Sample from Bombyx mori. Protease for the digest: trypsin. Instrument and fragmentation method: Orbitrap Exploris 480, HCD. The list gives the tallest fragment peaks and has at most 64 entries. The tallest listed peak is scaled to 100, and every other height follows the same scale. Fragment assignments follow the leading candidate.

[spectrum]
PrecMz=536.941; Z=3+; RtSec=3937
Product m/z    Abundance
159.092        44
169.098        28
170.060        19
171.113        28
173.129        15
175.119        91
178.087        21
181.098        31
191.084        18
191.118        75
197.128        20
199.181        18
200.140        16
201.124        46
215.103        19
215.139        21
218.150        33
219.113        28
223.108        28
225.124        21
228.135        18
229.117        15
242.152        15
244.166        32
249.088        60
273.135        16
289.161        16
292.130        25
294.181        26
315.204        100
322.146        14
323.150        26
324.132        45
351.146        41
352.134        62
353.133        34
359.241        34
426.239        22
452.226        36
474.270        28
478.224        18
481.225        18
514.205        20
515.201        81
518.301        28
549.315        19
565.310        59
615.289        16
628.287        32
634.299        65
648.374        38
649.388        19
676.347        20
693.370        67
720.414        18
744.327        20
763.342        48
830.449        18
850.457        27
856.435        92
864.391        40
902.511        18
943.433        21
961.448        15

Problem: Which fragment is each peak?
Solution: 175.119 is y1, 359.241 is y3, 474.270 is y4, 634.299 is y5, 763.342 is y6, 864.391 is y7, 961.448 is y8, 481.225 is y8^2+, 648.374 is b6, 943.433 is y8-H2O

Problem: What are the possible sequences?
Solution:
  KTALFSPTEC(cam)DALR: 0.99